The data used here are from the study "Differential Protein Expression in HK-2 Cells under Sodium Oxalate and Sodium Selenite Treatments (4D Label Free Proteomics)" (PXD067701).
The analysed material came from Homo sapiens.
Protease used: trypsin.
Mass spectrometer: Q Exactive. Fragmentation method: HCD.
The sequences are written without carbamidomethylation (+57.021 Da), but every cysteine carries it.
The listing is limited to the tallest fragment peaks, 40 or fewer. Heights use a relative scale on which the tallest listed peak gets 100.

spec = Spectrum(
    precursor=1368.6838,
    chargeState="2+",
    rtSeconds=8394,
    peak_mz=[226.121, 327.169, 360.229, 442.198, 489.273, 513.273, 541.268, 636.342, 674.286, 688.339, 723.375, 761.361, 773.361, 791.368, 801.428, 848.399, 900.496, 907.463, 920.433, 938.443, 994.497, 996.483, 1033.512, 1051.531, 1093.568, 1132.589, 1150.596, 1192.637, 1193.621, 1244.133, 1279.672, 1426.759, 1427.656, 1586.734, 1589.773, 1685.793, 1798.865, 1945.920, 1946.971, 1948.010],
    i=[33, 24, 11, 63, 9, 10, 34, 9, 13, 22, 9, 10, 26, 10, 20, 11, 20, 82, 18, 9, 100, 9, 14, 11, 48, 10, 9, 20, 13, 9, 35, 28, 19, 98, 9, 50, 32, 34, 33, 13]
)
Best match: SYPQTDVFLVCFSVVSPSSFENVK
Confidence: very high
Molecular formula: C125H186N28O39S
Cleavages seen: 13 of 23
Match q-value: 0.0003
From protein: Cell division control protein 42 homolog (CDC42, P60953)
Termini: one end was not made by the enzyme
Order not shown by the fragments: S1-V7, C11-F12, P17-S18, N22-K24
Identified fragments:
360.229 → y3
489.273 → y4
636.342 → y5
723.375 → y6
907.463 → y8
994.497 → y9
1093.568 → y10
1192.637 → y11
1279.672 → y12
791.368 → b7
938.443 → b8
1051.531 → b9
1150.596 → b10
674.286 → b6-H2O
773.361 → b7-H2O
920.433 → b8-H2O
1033.512 → b9-H2O
1132.589 → b10-H2O
226.121 → internal PQ
327.169 → internal PQT
442.198 → internal PQTD
541.268 → internal PQTDV
688.339 → internal PQTDVF